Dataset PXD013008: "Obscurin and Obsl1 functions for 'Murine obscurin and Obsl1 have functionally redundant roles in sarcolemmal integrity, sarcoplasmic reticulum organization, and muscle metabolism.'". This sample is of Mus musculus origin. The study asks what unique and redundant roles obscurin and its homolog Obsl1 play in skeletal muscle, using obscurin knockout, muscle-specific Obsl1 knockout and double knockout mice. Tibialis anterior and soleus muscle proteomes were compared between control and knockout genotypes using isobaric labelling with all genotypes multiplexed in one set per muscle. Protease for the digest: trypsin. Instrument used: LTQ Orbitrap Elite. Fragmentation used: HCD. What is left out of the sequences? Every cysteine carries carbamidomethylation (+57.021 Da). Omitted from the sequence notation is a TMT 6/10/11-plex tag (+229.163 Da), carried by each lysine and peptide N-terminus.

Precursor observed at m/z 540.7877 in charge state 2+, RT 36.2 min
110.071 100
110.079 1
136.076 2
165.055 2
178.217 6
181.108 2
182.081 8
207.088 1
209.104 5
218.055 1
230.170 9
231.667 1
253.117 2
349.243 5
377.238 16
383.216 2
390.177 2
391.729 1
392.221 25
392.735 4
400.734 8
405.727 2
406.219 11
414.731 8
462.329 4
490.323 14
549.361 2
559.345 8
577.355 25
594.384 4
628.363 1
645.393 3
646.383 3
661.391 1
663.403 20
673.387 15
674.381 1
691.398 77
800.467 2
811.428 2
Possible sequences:
1. FISNHAY (high)
Modifications: only the fixed ones
Elemental formula: C48[13C]4H74N11[15N]O13
Calculated mass: 1079.5603 Da
Cleavages seen: 6 of 6
Precursor neutral mass: 1079.561 Da
Peak assignments:
imm. H	110.071
imm. Y	136.076
int(HA-CO)	181.108
y1	182.081
int(HA)	209.104
whole tag	230.170
y2	253.117
a1	349.243
b1	377.238
y3	390.177
b5-H2O(2+)	405.727
b5-NH3(2+)	406.219
b5(2+)	414.731
a2	462.329
b2	490.323
a3	549.361
b3-H2O	559.345
b3	577.355
a4	663.403
b4-H2O	673.387
b4	691.398
b5-NH3	811.428